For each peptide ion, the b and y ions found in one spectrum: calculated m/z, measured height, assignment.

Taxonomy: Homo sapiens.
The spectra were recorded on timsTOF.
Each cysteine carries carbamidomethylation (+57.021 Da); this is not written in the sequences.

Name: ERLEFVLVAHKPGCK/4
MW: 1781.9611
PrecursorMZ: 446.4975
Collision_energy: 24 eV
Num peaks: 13
448.742 24 y8^2
461.218 57 y4
505.284 58 y9^2
528.278 100 b4
554.818 45 y10^2
589.313 48 y5
628.353 57 y11^2
675.346 72 b5
726.372 46 y6
774.414 36 b6
797.409 49 y7
887.499 45 b7
896.477 5 y8

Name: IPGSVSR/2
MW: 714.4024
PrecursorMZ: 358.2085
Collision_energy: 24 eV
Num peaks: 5
262.151 8 y2
361.219 11 y3
448.251 26 y4
505.273 100 y5
602.326 53 y6

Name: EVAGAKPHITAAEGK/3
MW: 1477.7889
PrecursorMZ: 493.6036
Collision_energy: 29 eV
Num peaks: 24
333.177 14 y3
345.195 14 y7^2
357.177 11 b4
395.714 13 b8^2
404.214 7 y4
413.725 10 y8^2
452.256 9 b9^2
462.251 19 y9^2
475.251 25 y5
502.780 8 b10^2
526.298 21 y10^2
538.298 27 b11^2
561.817 13 y11^2
573.817 11 b12^2
576.299 53 y6
590.328 18 y12^2
625.846 100 y13^2
675.380 20 y14^2
689.383 23 y7
790.421 12 b8
826.442 13 y8
923.495 58 y9
1051.589 7 y10
1179.648 4 y12